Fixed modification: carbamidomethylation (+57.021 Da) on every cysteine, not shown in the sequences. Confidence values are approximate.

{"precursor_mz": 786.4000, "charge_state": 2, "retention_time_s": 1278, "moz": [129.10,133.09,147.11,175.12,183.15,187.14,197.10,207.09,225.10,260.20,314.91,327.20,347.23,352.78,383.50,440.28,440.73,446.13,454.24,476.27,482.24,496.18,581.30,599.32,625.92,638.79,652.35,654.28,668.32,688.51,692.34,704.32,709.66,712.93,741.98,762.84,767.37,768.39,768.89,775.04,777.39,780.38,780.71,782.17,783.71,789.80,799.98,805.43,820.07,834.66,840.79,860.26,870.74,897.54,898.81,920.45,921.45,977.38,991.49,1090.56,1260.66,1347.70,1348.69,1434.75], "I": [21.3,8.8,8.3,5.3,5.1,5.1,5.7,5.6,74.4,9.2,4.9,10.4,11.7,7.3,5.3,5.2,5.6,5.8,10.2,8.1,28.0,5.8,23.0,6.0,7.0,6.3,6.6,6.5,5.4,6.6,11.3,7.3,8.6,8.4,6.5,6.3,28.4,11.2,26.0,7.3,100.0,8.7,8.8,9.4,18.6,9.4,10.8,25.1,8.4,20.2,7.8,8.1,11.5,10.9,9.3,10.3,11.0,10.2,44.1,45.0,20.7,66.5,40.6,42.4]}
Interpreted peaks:
mz,ion
147.11,y1
260.20,y2
347.23,y3
476.27,y4
692.34,y6
805.43,y7
920.45,y8
991.49,y9
1090.56,y10
1260.66,y12
1347.70,y13
1434.75,y14
225.10,b2
482.24,b5
581.30,b6
652.35,b7
767.37,b8
440.73,b9(2+)
129.10,y1-18
207.09,b2-18
197.10,a2
454.24,a5
777.39,precursor-18(2+)
921.45,y8+i
Putative IDs:
1) HSSGIVADLSEQ[+0.9840]SLK	confident
Modified residues: deamidation on Q12; Elemental formula: C66H110N18O26; Calculated mass: 1570.7839 Da; Precursor mass error: +1.0 ppm; Intensity explained: 62%; Measured neutral mass: 1570.785 Da; Order not shown by the fragments: G4-I5, S10-E11

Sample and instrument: Sample: Homo sapiens. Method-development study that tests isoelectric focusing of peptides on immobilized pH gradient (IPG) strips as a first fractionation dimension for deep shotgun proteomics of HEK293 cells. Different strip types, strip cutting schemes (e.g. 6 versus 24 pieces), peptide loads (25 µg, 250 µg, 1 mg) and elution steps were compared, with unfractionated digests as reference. The sample: run type: fraction series; strain: HEK293; material: cells; fraction: 11. Digestion was done with trypsin. Spectra were acquired by HCD fragmentation.